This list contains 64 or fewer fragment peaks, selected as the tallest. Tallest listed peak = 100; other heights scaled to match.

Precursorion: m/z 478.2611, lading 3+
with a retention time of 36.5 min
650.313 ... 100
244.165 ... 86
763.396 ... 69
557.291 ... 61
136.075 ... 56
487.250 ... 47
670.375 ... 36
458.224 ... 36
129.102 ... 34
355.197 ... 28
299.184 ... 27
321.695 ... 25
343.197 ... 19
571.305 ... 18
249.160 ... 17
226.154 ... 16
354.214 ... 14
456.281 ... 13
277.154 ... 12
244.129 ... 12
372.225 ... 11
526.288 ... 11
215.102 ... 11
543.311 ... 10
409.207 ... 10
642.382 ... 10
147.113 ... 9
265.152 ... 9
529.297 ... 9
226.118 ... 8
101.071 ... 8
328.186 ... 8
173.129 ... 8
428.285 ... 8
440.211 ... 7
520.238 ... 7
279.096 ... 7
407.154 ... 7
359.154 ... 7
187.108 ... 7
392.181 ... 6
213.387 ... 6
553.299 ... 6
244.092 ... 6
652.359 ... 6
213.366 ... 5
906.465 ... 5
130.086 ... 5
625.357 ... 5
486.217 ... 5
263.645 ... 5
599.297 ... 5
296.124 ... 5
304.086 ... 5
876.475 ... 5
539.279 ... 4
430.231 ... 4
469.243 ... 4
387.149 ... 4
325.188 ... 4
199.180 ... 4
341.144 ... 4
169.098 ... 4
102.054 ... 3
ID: VDKDVILYDQPK
Reliability: near certain
Not ruled out: n/a
PTMs: none
Error: +0.4 ppm
Explained intensity: 81%
Cleavages seen: 10 of 11
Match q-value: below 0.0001
Neutral mass: 1431.761 Da
Stretches of unproven order: V1-D2
Peak annotations:
m/z 101.071: immonium Q
m/z 129.102: y1-H2O
m/z 130.086: y1-NH3
m/z 136.075: immonium Y
m/z 147.113: y1
m/z 187.108: a2
m/z 215.102: b2
m/z 226.118: internal-QP
m/z 226.154: y2-H2O
m/z 244.092: internal-DQ
m/z 244.129: y4²⁺
m/z 244.165: y2
m/z 249.160: internal-LY-CO
m/z 277.154: internal-LY
m/z 279.096: internal-YD
m/z 325.188: b3-H2O
m/z 328.186: internal-DVI
m/z 341.144: internal-DQP
m/z 343.197: b3
m/z 354.214: y3-H2O
m/z 355.197: y3-NH3
m/z 359.154: internal-DKD
m/z 372.225: y3
m/z 392.181: internal-LYD
m/z 407.154: internal-YDQ
m/z 430.231: y7-NH3²⁺
m/z 440.211: b4-H2O
m/z 456.281: internal-KDVI
m/z 458.224: b4
m/z 469.243: y4-H2O
m/z 487.250: y4
m/z 520.238: internal-LYDQ
m/z 529.297: a5
m/z 539.279: b5-H2O
m/z 557.291: b5
m/z 642.382: a6
m/z 650.313: y5
m/z 652.359: b6-H2O
m/z 670.375: b6
m/z 763.396: y6
m/z 876.475: y7

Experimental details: Species: Maribacter sp. MAR_2009_72. Experimental condition: strain: MAR_2009_72 (DSM 29384); material: cells; medium: HaHa_100V with 0.3 g/L casamino acids; treatment: galactose; dose: 2 g/L; time: harvest at OD600 0.25. The proteins were cleaved with trypsin. The peptide ions were fragmented by HCD; the mass spectrometer was Q Exactive HF.